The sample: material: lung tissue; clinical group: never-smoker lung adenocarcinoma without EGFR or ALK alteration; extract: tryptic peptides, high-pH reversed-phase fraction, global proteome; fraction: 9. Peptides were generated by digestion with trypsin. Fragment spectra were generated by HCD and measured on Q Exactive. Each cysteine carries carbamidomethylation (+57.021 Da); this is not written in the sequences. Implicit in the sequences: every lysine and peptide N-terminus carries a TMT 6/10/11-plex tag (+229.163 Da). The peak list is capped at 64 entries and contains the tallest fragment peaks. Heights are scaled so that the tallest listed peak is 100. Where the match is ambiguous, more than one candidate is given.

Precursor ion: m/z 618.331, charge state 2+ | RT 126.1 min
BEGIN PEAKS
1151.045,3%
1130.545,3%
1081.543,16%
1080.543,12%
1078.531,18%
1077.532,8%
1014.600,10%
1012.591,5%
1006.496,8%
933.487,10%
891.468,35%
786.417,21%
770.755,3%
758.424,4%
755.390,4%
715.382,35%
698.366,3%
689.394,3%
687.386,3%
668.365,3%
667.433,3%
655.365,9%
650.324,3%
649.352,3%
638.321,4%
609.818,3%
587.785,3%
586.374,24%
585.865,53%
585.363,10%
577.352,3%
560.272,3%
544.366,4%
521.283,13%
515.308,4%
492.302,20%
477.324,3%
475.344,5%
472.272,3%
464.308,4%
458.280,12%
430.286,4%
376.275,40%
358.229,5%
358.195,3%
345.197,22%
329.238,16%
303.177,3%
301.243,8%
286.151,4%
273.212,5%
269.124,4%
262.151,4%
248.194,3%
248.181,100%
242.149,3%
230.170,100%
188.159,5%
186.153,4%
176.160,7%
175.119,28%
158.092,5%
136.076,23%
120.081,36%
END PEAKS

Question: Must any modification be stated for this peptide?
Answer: No, none to report.

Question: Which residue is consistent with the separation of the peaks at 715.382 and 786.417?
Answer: Difference 71.035, in line with alanine (A) (residue mass 71.037).

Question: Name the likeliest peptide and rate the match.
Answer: DLQEAFQR [near certain]

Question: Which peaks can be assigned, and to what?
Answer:
mz,ion
175.119,y1
303.177,y2
521.283,y4
650.324,y5
891.468,y7
345.197,b1
458.280,b2
715.382,b4
786.417,b5
933.487,b6
158.092,y1-NH3
286.151,y2-NH3
430.286,a2
687.386,a4
758.424,a5
609.818,parent-NH3 2+
120.081,Imm-F
230.170,intact tag

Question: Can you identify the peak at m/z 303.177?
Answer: m/z 303.177: y2, the last 2 residues (QR), charge 1+.

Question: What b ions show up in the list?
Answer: b1, b2, b4, b5 and b6.

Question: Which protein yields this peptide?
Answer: Charged multivesicular body protein 7 (CHMP7, Q8WUX9), residues 76 to 83.

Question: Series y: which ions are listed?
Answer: y1, y2, y4, y5 and y7.